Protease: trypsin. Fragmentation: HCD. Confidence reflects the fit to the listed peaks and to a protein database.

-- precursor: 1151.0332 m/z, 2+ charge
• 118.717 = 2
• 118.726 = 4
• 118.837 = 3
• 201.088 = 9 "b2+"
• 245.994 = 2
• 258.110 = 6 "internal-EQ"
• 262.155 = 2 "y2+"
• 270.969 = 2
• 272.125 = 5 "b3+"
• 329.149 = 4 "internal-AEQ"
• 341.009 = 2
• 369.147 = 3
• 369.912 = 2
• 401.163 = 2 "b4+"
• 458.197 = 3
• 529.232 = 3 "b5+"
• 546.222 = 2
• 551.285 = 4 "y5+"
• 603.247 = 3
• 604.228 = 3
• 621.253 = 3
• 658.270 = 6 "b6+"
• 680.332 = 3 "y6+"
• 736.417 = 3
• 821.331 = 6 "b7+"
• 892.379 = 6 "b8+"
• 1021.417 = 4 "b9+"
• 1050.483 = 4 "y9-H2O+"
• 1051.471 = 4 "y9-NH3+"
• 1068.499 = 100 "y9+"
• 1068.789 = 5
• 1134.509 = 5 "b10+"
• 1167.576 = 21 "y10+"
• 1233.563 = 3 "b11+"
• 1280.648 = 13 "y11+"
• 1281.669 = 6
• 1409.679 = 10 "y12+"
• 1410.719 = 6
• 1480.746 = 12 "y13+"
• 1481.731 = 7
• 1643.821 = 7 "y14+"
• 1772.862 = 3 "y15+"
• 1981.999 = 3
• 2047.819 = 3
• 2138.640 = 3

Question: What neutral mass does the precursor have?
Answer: Taking the proton mass 1.00728 off the m/z and then multiplying by 2 gives 2300.052 Da.

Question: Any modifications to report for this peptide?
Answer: No modification to report.

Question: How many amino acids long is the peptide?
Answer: 20 residues long.

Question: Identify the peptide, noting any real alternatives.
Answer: AEAEQEYAELVPQYETTSSR (prob. 99%)

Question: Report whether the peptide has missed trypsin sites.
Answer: Missed sites: 0.

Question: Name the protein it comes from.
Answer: Peptide chain release factor 1, mitochondrial (MRF1, P30775), residues 120 to 139.

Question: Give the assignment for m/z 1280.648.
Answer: The peak at m/z 1280.648 is assigned to y11+, which represents the last 11 residues (LVPQYETTSSR), charge 1+.

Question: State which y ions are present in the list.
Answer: y2, y5, y6, y9, y10, y11, y12, y13, y14 and y15.